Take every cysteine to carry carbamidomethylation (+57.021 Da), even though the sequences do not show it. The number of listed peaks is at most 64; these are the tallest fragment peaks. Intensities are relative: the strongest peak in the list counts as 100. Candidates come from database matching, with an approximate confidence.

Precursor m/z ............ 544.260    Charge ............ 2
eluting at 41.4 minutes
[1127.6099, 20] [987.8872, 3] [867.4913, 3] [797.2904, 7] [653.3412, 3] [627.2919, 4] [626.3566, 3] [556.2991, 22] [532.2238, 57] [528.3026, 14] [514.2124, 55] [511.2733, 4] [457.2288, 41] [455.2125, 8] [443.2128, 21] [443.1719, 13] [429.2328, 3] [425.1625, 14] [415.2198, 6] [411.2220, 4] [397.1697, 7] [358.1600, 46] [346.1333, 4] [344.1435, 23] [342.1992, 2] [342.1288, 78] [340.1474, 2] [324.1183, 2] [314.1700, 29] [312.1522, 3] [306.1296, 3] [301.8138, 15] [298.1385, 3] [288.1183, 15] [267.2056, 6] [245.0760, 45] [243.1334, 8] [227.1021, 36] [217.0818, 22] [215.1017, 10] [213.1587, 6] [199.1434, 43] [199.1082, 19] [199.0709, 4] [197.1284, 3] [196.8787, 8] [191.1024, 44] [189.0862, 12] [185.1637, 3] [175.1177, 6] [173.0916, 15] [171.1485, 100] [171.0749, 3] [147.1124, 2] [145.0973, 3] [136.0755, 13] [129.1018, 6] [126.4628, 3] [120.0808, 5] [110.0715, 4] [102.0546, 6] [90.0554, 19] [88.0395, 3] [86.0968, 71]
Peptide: VVDELPEDTA - 99%
PTMs: none; Chemical formula: C46H74N10O20; Calculated mass: 1086.5081 Da; Cleavages seen: 7 of 9; Protein: non-specific serine/threonine protein kinase (SMACR_00346, A0A8S8ZB19); Protein positions: 401-410; Protein's organism: Sordaria macrospora; Observed mass: 1086.505 Da; Residues whose order the peaks leave open: P6-E7
Peak labels: 86.0968 (imm L/I), 88.0395 (imm D), 90.0554 (y1), 102.0546 (imm E), 171.1485 (a2), 173.0916 (y2-H2O), 189.0862 (internal DT-CO), 191.1024 (y2), 199.0709 (internal DT-H2O), 199.1082 (internal PE-CO), 199.1434 (b2), 215.1017 (internal VD), 217.0818 (internal DT), 227.1021 (internal PE), 243.1334 (internal EL), 245.0760 (internal DE), 288.1183 (y3-H2O), 306.1296 (y3), 314.1700 (b3), 324.1183 (internal PED-H2O), 340.1474 (internal DEL-H2O), 342.1288 (internal PED), 344.1435 (internal VDE), 358.1600 (internal DEL), 415.2198 (a4), 443.2128 (b4), 455.2125 (internal DELP), 457.2288 (internal VDEL), 514.2124 (y5-H2O), 528.3026 (a5), 532.2238 (y5), 556.2991 (b5), 627.2919 (y6-H2O)

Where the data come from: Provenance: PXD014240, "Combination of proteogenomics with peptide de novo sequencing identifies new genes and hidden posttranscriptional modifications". organism=Sordaria macrospora. Conditions of this sample: strain: R19027 (wild type); genotype: wild type; genome: PRJNA391581; material: mycelium; time: 7 days; medium: BMM liquid medium; method: trypsin digestion, pH 8. Proteins were subjected to digestion with trypsin.